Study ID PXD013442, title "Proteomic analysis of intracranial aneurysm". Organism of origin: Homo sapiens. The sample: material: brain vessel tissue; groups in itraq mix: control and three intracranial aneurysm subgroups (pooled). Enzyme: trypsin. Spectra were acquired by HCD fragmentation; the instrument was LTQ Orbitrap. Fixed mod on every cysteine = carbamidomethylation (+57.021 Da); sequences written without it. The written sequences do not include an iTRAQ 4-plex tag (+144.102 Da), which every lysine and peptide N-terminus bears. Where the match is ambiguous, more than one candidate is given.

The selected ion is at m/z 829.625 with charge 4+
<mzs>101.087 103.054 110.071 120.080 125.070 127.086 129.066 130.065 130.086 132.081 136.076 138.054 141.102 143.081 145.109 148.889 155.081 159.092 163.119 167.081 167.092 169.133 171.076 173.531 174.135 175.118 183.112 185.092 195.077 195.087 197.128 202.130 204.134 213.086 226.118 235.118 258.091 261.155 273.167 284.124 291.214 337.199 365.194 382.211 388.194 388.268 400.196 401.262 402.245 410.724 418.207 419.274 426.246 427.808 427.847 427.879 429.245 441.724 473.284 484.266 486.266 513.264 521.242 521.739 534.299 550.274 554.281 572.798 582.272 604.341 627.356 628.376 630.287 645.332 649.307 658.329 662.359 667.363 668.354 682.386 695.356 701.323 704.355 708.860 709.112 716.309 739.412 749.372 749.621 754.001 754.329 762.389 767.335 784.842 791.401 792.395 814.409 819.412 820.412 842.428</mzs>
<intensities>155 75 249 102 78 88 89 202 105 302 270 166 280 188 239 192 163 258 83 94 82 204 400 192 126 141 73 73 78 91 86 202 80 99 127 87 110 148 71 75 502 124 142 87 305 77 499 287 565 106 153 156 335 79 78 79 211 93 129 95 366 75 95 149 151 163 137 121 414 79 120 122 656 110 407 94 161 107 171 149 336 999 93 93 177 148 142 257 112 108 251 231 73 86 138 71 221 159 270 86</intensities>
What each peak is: 110.071 (imm. H), 136.076 (imm. Y), 145.109 (tag ion), 175.118 (y1), 284.124 (int(PDA)), 400.196 (b3-H2O), 418.207 (b3), 426.246 (y4), 550.274 (y10++), 630.287 (b5), 701.323 (b6), 716.309 (y13++), 754.001 (y20+++), 754.329 (y20+++ isotope), 784.842 (y14++), 814.409 (b7)
Best hit: EGSPDALQNPCYIGTHGCDTNAACRPGPR [90%]
Mods: only the fixed ones; Elemental formula: C132[13C]3H211N44[15N]O47S3; Monoisotopic mass: 3314.4737 Da; Intensity explained: 26%; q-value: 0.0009; Organism: Homo sapiens; Order not fixed by the main ion series: E1-S3, P4-D5, Q8-N9, P10-T15, G17-D19, T20-R25, P26-P28